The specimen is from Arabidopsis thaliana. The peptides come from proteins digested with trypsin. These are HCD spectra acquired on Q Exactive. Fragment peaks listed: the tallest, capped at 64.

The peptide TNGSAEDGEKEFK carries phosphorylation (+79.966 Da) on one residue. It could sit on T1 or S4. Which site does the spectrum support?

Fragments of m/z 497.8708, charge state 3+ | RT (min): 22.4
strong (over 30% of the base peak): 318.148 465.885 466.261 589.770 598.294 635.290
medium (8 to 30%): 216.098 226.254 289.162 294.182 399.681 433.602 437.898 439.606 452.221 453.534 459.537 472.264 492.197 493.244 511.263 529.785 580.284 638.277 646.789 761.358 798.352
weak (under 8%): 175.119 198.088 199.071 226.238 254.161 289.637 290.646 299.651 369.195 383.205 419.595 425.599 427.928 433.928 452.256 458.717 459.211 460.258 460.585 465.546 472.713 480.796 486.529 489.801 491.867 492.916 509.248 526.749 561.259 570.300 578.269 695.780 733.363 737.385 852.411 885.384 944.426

Localization to S4 is in line with b(2) at 216.098 and y(12)(2+) at 695.780; localization to T1 is not. Modified at S4: TNGS(ph)AEDGEKEFK.

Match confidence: almost certain
Interpreted peaks: y(2) at 294.182 | y(6) at 737.385 | y(6)(2+) at 369.195 | y(7) at 852.411 | y(9)(2+) at 526.749 | y(12)(2+) at 695.780 | b(2) at 216.098 | y(10)-H3PO4(2+) at 561.259 | y(11)-H3PO4(2+) at 589.770 | y(12)-H3PO4(2+) at 646.789 | b(2)-H2O at 198.088 | b(2)-NH3 at 199.071 | prec-H2O(3+) at 491.867 | prec-NH3(3+) at 492.197